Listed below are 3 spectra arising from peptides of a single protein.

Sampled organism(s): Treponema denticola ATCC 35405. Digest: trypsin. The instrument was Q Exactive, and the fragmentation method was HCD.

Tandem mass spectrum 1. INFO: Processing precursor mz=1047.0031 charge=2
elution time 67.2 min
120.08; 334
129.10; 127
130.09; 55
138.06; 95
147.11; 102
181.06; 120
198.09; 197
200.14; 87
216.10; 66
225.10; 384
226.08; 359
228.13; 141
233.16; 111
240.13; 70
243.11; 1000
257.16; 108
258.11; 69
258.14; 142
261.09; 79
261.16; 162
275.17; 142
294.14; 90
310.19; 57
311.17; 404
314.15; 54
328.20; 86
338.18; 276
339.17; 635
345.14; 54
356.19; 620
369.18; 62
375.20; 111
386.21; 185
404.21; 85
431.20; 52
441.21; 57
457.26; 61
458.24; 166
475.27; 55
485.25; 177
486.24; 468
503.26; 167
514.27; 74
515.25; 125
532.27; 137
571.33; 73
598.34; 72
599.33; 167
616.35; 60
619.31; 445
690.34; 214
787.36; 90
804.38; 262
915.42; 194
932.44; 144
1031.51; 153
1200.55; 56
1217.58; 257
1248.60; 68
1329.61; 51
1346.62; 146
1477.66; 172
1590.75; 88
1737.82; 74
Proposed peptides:
#1 QNIFLMEGEVQNASQEQK | very high, 99%
Peaks accounted for: y_1 +K 147.11, y_2 +Q 275.17, y_3 +E 404.21, y_4 +Q 532.27, y_5 +S 619.31, y_6 +A 690.34, y_7 +N 804.38, y_8 +Q 932.44, y_9 +V 1031.51, y_11 +GE 1217.58, y_12 +E 1346.62, y_13 +M 1477.66, y_14 +L 1590.75, y_15 +F 1737.82, b_2 +QN 243.11, b_3 +I 356.19, b_4 +F 503.26, b_5 +L 616.35, y_1-H2O 129.10, y_1-NH3 130.09, y_2-H2O 257.16, y_2-NH3 258.14, y_3-H2O 386.21, y_4-H2O 514.27, y_4-NH3 515.25, y_7-NH3 787.36, y_8-NH3 915.42, y_11-NH3 1200.55, b_2-H2O 225.10, b_2-NH3 226.08, b_3-H2O 338.18, b_3-NH3 339.17, b_4-H2O 485.25, b_4-NH3 486.24, b_5-H2O 598.34, a_3 328.20, a_4 475.27, int. SQ-H2O 198.09, int. NI-CO 200.14, int. SQ 216.10, int. NI 228.13, int. IF-CO 233.16, int. QE 258.11, int. ME 261.09, int. IF 261.16, int. QNA 314.15, int. SQE 345.14, int. NIF 375.20, int. LMEG 431.20, F immonium 120.08

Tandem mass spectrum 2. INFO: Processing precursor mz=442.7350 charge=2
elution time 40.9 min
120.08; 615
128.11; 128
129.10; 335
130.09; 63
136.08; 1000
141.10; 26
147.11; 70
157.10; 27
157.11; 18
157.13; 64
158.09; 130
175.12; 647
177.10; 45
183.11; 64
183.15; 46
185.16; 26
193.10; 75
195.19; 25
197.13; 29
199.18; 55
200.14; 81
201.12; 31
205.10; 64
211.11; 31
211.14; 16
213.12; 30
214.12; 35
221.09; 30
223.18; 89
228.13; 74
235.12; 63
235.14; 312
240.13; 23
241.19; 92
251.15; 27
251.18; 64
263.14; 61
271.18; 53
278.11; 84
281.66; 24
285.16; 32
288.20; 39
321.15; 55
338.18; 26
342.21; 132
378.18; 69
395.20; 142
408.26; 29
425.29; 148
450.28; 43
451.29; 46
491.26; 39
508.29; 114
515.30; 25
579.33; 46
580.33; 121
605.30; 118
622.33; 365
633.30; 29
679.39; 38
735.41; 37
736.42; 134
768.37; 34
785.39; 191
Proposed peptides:
#1 VYNLGYR | very high, 99%
Peaks accounted for: y_1 +R 175.12, y_2 +Y 338.18, y_3 +G 395.20, y_4 +L 508.29, y_5 +N 622.33, y_6 +Y 785.39, b_2 +VY 263.14, y_1-H2O 157.11, y_1-NH3 158.09, y_2-NH3 321.15, y_3-NH3 378.18, y_4-NH3 491.26, y_5-NH3 605.30, y_6-NH3 768.37, a_2 235.14, int. GY-CO 193.10, int. NL-CO 200.14, int. GY 221.09, int. NL 228.13, int. YN 278.11, int. NLG 285.16, Y immonium 136.08

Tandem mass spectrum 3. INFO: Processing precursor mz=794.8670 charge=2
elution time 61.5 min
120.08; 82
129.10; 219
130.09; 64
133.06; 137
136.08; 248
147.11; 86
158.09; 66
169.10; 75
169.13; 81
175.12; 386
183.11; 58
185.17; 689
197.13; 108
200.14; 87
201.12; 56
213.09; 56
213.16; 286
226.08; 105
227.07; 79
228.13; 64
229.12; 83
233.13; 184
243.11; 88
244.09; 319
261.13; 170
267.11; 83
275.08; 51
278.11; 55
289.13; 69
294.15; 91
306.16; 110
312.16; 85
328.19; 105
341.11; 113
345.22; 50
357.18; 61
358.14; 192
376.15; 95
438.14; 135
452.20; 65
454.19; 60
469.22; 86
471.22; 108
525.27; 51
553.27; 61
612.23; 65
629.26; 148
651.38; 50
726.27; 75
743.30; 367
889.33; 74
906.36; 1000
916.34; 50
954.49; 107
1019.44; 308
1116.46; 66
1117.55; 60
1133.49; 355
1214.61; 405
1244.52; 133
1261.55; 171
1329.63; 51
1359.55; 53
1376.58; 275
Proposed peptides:
#1 VLDQNIYNC[Carbamidomethyl]YMR | very high, 99%
Peaks accounted for: y_1 +R 175.12, y_2 +M 306.16, y_3 +Y 469.22, y_4 +C[Carbamidomethyl] 629.26, y_5 +N 743.30, y_6 +Y 906.36, y_7 +I 1019.44, y_8 +N 1133.49, y_9 +Q 1261.55, y_10 +D 1376.58, b_2 +VL 213.16, b_3 +D 328.19, y_1-NH3 158.09, y_2-NH3 289.13, y_3-NH3 452.20, y_4-NH3 612.23, y_5-NH3 726.27, y_6-NH3 889.33, y_8-NH3 1116.46, y_9-NH3 1244.52, y_10-NH3 1359.55, b_5-NH3 553.27, a_2 185.17, int. NI-CO 200.14, int. LD-CO 201.12, int. NI 228.13, int. LD 229.12, int. QN 243.11, int. DQ 244.09, int. NC[Carbamidomethyl] 275.08, int. YN 278.11, int. LDQ 357.18, int. DQN 358.14, int. YNC[Carbamidomethyl] 438.14, int. LDQN 471.22, Y immonium 136.08

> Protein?
TPR domain protein (TDE_2696, Q73J80).

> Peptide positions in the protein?
VYNLGYR (207-213), QNIFLMEGEVQNASQEQK (247-264), VLDQNIYNCYMR (301-312).

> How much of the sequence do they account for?
12% coverage, from 37 of 312 residues.